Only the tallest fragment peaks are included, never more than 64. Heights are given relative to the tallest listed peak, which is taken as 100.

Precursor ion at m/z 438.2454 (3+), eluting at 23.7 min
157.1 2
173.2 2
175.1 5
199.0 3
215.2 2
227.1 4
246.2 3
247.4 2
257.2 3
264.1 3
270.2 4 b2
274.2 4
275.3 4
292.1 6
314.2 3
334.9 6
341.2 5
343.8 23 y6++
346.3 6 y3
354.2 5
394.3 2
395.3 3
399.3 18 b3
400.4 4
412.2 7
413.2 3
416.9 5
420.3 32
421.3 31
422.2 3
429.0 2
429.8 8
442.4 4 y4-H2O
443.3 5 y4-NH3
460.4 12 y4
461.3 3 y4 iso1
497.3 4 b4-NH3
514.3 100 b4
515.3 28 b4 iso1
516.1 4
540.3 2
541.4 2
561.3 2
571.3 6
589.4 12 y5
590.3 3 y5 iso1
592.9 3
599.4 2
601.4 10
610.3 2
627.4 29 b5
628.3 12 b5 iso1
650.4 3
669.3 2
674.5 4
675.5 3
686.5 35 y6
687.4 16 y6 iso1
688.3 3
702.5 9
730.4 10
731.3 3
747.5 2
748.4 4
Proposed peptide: RLEDLPENAKK
Reliability: 99%
Modified residues: none
Precursor mass error: -0.2 ppm
Intensity explained: 57%
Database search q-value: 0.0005

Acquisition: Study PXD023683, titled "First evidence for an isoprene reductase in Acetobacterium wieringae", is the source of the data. An anaerobic enrichment culture dominated by Acetobacterium wieringae (with a minor Comamonas sp.) was grown on H2/bicarbonate with or without isoprene to find proteins involved in isoprene reduction to methylbutene. Label-free comparative metaproteomics of replicate cultures from both conditions was combined with metagenome-assembled genomes. Experimental condition: organism: enrichment culture (Acetobacterium wieringae and Comamonas sp.); material: cells; medium: H2/bicarbonate minimal medium; treatment: no isoprene; time: 10 days. Protein cleavage by trypsin. Instrument: Orbitrap Fusion Lumos; fragmentation: HCD. The fragment scans are low resolution (about ±0.5 m/z).